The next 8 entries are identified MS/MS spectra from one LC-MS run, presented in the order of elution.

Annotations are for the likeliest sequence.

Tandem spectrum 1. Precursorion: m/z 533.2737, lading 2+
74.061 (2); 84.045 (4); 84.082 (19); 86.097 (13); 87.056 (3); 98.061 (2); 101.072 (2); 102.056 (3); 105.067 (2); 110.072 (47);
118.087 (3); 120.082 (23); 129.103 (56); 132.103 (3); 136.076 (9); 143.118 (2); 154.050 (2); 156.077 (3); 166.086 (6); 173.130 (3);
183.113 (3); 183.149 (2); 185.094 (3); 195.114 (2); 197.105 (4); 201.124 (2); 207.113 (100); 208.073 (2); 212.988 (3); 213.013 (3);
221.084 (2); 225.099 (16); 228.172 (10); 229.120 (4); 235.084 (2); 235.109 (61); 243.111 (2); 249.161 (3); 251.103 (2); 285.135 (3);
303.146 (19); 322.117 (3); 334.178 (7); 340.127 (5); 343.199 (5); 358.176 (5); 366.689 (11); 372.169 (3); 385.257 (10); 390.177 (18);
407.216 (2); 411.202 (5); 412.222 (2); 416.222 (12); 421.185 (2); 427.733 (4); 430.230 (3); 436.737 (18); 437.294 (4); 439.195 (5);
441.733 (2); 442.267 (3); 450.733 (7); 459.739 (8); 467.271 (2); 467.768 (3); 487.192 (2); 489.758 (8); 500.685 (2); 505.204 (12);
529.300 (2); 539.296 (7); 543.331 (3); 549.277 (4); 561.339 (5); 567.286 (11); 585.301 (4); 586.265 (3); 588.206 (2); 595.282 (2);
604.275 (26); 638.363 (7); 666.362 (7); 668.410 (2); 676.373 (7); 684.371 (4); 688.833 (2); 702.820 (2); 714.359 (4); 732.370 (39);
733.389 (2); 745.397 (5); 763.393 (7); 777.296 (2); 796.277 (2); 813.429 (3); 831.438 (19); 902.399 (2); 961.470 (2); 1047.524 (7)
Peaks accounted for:
166.086	y1
303.146	y2
390.177	y3
505.204	y4
604.275	y5
732.370	y6
366.689	y6²⁺
831.438	y7
416.222	y7²⁺
489.758	y8²⁺
235.109	b2
334.178	b3
561.339	b5
676.373	b6
763.393	b7
450.733	b8²⁺
285.135	y2-H2O
372.169	y3-H2O
487.192	y4-H2O
586.265	y5-H2O
714.359	y6-H2O
358.176	y6-NH3²⁺
813.429	y7-H2O
407.216	y7-H2O²⁺
961.470	y8-NH3
543.331	b5-H2O
745.397	b7-H2O
441.733	b8-H2O²⁺
207.113	a2
197.105	int. SH-CO
225.099	int. SH
228.172	int. VK
322.117	int. DSH-H2O
340.127	int. DSH
343.199	int. KVD
430.230	int. KVDS
439.195	int. VDSH
442.267	int. VKVD
84.082	immonium K-NH3
110.072	immonium H
120.082	immonium F
Rank 1: SFVKVDSHF
Conf.: 99%
Matched intensity: 67%
Cleavages seen: 8 of 8

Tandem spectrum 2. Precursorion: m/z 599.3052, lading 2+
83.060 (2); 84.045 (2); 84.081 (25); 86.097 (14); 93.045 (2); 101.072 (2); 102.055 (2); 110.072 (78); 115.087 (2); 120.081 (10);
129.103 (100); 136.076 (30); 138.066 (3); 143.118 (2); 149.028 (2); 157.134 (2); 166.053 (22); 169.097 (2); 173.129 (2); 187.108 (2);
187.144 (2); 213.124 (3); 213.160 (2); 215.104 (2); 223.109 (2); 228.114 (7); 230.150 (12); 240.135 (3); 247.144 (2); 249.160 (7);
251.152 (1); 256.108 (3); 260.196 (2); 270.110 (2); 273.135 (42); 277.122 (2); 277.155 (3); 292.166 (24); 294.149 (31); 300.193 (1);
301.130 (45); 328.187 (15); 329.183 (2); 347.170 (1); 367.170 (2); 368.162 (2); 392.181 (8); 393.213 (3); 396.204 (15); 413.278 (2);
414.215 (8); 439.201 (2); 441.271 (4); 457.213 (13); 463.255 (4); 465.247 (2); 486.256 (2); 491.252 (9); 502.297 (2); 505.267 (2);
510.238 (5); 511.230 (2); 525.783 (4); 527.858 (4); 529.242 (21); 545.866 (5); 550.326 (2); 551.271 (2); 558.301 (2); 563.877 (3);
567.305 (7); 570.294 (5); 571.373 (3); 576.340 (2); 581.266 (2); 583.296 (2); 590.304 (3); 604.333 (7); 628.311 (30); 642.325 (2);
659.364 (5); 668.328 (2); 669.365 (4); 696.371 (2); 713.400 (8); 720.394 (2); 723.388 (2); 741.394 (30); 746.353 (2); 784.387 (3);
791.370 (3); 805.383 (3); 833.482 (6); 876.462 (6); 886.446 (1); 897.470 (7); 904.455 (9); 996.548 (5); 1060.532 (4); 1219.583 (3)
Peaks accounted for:
166.053	y1
294.149	y2
457.213	y3
570.294	y4
669.365	y5
784.387	y6
897.470	y7
1060.532	y8
301.130	b2
414.215	b3
529.242	b4
628.311	b5
741.394	b6
904.455	b7
102.055	y1-CH4SO
230.150	y2-CH4SO
277.122	y2-NH3
393.213	y3-CH4SO
439.201	y3-H2O
720.394	y6-CH4SO
833.482	y7-CH4SO
996.548	y8-CH4SO
396.204	b3-H2O
511.230	b4-H2O
723.388	b6-H2O
886.446	b7-H2O
273.135	a2
713.400	a6
876.462	a7
567.305	precursor-CH4SO²⁺
590.304	precursor-H2O²⁺
187.108	int. DV-CO
213.160	int. VL
215.104	int. DV
249.160	int. YL-CO
277.155	int. YL
292.166	int. YK
328.187	int. LDV
392.181	int. YLD
441.271	int. LDVL
491.252	int. YLDV
84.081	immonium K-NH3
86.097	immonium L/I
110.072	immonium H
136.076	immonium Y
Rank 1: HYLDVLYKM(ox)
Conf.: 99%
Matched intensity: 70%
Cleavages seen: 8 of 8

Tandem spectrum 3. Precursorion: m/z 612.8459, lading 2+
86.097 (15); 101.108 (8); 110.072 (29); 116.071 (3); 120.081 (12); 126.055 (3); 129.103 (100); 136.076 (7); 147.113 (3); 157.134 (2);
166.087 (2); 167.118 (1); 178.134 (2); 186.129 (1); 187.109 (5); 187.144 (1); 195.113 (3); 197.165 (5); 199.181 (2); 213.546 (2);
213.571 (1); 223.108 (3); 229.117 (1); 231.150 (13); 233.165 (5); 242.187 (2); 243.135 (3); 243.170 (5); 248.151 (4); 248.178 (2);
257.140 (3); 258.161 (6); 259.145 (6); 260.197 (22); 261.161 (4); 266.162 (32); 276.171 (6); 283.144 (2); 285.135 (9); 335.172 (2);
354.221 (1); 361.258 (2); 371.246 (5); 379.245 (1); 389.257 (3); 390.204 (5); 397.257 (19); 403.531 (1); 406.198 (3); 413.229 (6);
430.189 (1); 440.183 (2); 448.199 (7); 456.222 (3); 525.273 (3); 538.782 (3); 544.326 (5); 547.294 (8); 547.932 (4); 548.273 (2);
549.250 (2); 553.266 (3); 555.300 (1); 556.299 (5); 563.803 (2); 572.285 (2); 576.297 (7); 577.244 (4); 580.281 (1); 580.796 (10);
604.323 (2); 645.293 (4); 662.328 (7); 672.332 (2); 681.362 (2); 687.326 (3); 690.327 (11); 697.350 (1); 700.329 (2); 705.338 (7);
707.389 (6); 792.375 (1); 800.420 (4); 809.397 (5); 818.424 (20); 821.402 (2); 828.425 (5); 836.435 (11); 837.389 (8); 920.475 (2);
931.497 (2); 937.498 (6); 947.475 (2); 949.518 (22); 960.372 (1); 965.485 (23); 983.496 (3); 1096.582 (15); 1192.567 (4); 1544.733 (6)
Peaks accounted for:
260.197	y2
397.257	y3
544.326	y4
707.389	y5
836.435	y6
949.518	y7
1096.582	y8
276.171	b2
389.257	b3
681.362	b5
828.425	b6
965.485	b7
547.294	b8²⁺
242.187	y2-H2O
243.170	y2-NH3
379.245	y3-H2O
818.424	y6-H2O
258.161	b2-H2O
259.145	b2-NH3
371.246	b3-H2O
947.475	b7-H2O
538.782	b8-NH3²⁺
101.108	a1
248.178	a2
361.258	a3
937.498	a7
233.165	int. FL-CO
243.135	int. LE
257.140	int. FH-CO
261.161	int. FL
266.162	int. HK
285.135	int. FH
390.204	int. FLE
406.198	int. LEY
413.229	int. FHK
440.183	int. EYF
448.199	int. YFH
553.266	int. FLEY
576.297	int. YFHK
577.244	int. EYFH
86.097	immonium L/I
110.072	immonium H
120.081	immonium F
136.076	immonium Y
Rank 1: KFLEYFHKL
Conf.: 99%
Matched intensity: 57%
Cleavages seen: 8 of 8

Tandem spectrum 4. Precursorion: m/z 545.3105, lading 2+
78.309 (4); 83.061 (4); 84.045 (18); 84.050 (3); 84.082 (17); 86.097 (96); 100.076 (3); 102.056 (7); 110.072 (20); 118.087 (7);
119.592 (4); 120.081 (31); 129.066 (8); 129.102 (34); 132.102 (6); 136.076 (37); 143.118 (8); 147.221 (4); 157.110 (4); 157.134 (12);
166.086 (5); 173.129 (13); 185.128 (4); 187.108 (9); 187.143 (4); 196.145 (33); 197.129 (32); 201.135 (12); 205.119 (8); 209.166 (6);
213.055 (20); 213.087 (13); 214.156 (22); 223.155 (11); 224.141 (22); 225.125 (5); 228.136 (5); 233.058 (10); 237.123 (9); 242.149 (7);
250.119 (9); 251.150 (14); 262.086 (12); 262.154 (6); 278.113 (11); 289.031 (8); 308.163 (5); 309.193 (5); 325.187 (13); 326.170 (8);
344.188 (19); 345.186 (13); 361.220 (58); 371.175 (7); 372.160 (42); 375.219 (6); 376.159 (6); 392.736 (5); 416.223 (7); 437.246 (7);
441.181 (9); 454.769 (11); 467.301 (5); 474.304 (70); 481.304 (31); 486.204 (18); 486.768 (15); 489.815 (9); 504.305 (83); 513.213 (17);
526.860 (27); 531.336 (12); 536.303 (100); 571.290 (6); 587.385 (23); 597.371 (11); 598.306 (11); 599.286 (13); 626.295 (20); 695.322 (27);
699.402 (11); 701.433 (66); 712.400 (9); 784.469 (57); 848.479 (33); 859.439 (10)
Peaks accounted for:
118.087	y1
205.119	y2
361.220	y3
474.304	y4
587.385	y5
701.433	y6
848.479	y7
242.149	b2
486.768	b8²⁺
100.076	y1-H2O
187.108	y2-H2O
344.188	y3-NH3
784.469	y7-CH4SO
416.223	y7-NH3²⁺
224.141	b2-H2O
225.125	b2-NH3
325.187	b3-CH4SO
371.175	b3-H2O
372.160	b3-NH3
486.204	b4-NH3
598.306	b5-H2O
599.286	b5-NH3
214.156	a2
536.303	precursor-H2O²⁺
228.136	int. NL
262.086	int. M(ox)N
84.045	immonium Q-NH3
86.097	immonium L/I
Rank 1: QLM(ox)NLIRSV
Conf.: 99%
Matched intensity: 50%
Cleavages seen: 7 of 8

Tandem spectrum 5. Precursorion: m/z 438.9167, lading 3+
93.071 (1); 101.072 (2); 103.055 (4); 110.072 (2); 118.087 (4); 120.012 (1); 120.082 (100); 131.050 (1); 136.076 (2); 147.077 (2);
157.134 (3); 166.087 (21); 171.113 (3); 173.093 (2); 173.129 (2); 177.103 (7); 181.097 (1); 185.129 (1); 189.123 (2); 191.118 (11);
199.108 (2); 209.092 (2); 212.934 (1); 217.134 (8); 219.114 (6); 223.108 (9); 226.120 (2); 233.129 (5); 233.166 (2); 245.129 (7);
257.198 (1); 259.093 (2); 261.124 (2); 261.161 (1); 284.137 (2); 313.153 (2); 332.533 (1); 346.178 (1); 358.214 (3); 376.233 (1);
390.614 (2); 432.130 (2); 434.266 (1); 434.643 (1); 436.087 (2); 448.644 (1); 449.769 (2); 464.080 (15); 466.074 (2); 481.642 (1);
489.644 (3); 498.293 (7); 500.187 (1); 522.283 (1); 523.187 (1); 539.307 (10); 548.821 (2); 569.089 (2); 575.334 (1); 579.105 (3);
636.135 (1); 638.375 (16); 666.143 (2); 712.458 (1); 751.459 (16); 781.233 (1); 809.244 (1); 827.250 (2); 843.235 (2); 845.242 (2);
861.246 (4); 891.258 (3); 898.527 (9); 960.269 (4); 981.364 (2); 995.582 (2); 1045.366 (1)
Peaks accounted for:
147.077	y1
284.137	y2
539.307	y4
638.375	y5
751.459	y6
376.233	y6²⁺
898.527	y7
449.769	y7²⁺
995.582	y8
498.293	y8²⁺
332.533	y8³⁺
548.821	y9²⁺
219.114	b2
522.283	y4-NH3
575.334	y10-H2O²⁺
191.118	a2
171.113	int. TP-CO
173.093	int. AT
181.097	int. TP-H2O
199.108	int. TP
217.134	int. PF-CO
233.166	int. FL-CO
245.129	int. PF
261.161	int. FL
346.178	int. TPF
358.214	int. PFL
712.458	int. PFLVVR
101.072	immonium Q
110.072	immonium H
120.082	immonium F
Rank 1: FATPFLVVRHQ
Conf.: 99%
Matched intensity: 61%
Cleavages seen: 8 of 10

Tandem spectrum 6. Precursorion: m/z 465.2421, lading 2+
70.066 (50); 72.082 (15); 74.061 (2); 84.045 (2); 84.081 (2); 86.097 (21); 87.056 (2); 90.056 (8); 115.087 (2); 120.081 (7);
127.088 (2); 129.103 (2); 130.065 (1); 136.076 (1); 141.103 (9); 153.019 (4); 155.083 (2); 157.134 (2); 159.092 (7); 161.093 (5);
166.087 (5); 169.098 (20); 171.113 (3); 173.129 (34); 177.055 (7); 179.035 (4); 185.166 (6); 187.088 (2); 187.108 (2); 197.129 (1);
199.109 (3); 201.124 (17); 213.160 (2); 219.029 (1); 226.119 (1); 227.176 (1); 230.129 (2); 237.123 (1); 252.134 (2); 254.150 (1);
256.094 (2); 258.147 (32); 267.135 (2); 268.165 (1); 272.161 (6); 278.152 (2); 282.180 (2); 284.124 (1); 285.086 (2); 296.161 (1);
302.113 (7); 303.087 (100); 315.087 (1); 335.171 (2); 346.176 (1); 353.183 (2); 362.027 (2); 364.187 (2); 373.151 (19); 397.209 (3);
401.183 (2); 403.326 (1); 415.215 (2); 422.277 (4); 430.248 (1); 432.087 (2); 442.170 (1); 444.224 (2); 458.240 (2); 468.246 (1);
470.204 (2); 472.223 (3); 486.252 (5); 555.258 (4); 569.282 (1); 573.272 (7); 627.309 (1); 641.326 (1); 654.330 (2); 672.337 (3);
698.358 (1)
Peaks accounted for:
90.056	y1
161.093	y2
258.147	y3
201.124	b2
272.161	b3
458.240	b4
573.272	b5
672.337	b6
254.150	b3-H2O
555.258	b5-H2O
654.330	b6-H2O
173.129	a2
430.248	a4
141.103	int. PA-CO
169.098	int. PA
197.129	int. VP
268.165	int. VPA
302.113	int. WD
373.151	int. AWD
401.183	int. WDV
472.223	int. AWDV
70.066	immonium P
72.082	immonium V
86.097	immonium L/I
159.092	immonium W
Rank 1: SLAWDVPAA
Conf.: 99%
Matched intensity: 56%
Cleavages seen: 7 of 8

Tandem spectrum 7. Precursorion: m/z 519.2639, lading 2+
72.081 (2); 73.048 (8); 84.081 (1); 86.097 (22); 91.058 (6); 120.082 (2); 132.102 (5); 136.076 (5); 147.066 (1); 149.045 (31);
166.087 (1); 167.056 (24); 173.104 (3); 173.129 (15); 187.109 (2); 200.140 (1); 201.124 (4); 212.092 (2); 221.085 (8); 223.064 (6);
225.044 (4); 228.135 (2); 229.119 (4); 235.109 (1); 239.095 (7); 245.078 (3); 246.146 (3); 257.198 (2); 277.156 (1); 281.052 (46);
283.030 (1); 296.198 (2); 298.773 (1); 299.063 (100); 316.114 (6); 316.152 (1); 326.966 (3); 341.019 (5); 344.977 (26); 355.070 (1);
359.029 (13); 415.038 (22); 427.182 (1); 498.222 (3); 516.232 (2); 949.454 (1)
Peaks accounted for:
132.102	y1
246.146	y2
201.124	b2
316.152	b3
516.232	b5
228.135	y2-H2O
229.119	y2-NH3
427.182	b4-H2O
498.222	b5-H2O
173.129	a2
86.097	immonium L/I
136.076	immonium Y
Rank 1: SLDEAYLNI
Conf.: 99%
Matched intensity: 16%
Cleavages seen: 5 of 8

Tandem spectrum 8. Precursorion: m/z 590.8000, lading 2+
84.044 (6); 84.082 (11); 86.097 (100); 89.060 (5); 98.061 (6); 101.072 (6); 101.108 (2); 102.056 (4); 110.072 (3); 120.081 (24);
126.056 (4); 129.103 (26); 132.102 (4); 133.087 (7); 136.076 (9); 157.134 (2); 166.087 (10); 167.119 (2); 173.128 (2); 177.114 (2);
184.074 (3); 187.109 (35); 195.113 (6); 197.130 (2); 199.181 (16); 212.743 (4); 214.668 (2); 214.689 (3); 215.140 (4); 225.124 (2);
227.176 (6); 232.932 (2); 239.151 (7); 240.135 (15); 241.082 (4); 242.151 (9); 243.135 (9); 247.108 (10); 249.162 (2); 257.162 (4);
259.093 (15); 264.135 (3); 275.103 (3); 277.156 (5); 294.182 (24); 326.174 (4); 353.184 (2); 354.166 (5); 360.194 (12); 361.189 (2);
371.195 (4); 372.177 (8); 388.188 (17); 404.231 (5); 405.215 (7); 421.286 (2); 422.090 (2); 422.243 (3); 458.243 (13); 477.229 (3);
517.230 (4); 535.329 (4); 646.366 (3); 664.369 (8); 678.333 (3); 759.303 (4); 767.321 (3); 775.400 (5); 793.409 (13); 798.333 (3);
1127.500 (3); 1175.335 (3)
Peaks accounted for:
166.087	y1
294.182	y2
422.243	y3
535.329	y4
664.369	y5
793.409	y6
275.103	b2
388.188	b3
517.230	b4
277.156	y2-NH3
404.231	y3-H2O
405.215	y3-NH3
775.400	y6-H2O
84.044	a1
247.108	a2
360.194	a3
215.140	int. IE-CO
225.124	int. IE-H2O
241.082	int. EE-H2O
242.151	int. LQ
243.135	int. IE
257.162	int. QK
259.093	int. EE
353.184	int. ELQ-H2O
354.166	int. IEE-H2O
371.195	int. ELQ
372.177	int. IEE
84.082	immonium K-NH3
86.097	immonium L/I
101.072	immonium Q
101.108	immonium K
102.056	immonium E
120.081	immonium F
136.076	immonium Y
Rank 1: (pyro)-QYIEELQKF
Conf.: 99%
Matched intensity: 62%
Cleavages seen: 7 of 8

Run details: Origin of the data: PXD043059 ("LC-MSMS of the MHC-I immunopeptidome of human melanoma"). Sample source (organism): Homo sapiens. Sample details: extract: MHC class I immunoprecipitated peptides. Which protease was used? None; the peptides were measured undigested. Instrument used: orbitrap.